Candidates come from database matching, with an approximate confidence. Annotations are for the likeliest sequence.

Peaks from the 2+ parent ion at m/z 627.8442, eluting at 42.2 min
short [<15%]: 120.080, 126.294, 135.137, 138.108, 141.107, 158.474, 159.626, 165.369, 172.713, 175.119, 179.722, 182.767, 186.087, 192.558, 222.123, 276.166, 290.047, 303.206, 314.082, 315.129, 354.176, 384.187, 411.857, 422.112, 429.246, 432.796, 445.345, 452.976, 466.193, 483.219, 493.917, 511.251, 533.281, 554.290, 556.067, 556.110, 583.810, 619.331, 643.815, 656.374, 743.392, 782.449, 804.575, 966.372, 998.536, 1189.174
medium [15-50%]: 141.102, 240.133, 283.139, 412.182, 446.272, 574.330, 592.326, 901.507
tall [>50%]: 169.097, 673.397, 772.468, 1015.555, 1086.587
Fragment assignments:
175.12  y1
276.17  y2
446.27  y4
574.33  y5
673.40  y6
772.47  y7
901.51  y8
1015.56  y9
1086.59  y10
592.33  y11^2+
169.10  b2
240.13  b3
354.18  b4
483.22  b5
429.25  y4-NH3
656.37  y6-NH3
583.81  y11-NH3^2+
222.12  b3-H2O
466.19  b5-NH3
141.10  a2
619.33  parent-NH3^2+
186.09  int. AN
283.14  int. PAN
315.13  int. ANE
412.18  int. PANE
511.25  int. PANEV
Likeliest peptide: APANEVVQGLTR (confidence 99%)
Theoretical neutral mass: 1253.6728 Da; Share of listed intensity explained: 83%; Backbone bonds with an ion: 10 of 11; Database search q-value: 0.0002; Organism: Candidatus Thiodictyon; Observed mass: 1253.674 Da

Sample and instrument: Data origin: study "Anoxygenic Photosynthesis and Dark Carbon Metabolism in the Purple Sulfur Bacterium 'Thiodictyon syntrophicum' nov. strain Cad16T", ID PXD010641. Biological source: Candidatus Thiodictyon syntrophicum str. Cad16. Peptides were produced with trypsin as the protease. Recorded with HCD fragmentation (instrument: Q Exactive).